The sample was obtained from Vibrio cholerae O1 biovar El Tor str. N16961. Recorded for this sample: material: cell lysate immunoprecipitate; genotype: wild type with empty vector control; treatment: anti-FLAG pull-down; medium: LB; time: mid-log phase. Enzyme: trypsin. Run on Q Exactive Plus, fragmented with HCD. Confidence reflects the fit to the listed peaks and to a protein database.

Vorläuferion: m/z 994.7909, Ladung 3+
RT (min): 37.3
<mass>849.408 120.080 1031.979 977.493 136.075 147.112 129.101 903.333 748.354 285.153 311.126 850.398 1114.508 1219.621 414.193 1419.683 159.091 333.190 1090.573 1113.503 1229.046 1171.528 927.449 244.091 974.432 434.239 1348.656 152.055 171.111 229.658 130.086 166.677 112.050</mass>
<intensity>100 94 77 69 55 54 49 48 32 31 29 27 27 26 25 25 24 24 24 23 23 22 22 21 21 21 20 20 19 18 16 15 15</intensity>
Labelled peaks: y_1 +K (147.112), y_2 +W (333.190), y_3 +T (434.239), y_6 +GEQ (748.354), y_7 +T (849.408), y_8 +K (977.493), y_9 +L (1090.573), y_10 +E (1219.621), y_11 +E (1348.656), y_12 +A (1419.683), y_17++ (1031.979), y_18++ +Y (1113.503), b_2 +LG (171.111), b_3 +N (285.153), b_4 +E (414.193), y_1-H2O (129.101), y_1-NH3 (130.086), b_8-NH3 (903.333), internal NE (244.091), immonium F (120.080), immonium Y (136.075), immonium W (159.091)
Leading candidate: LGNENDNYYEFGFAEELKTGEQTWK
Estimated confidence: 0.99
Competing matches: none in contention
Mods: none
Precursor error: +5.1 ppm
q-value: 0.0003
Source protein: Maltoporin (lamB, Q56652)
Protein positions: 53-77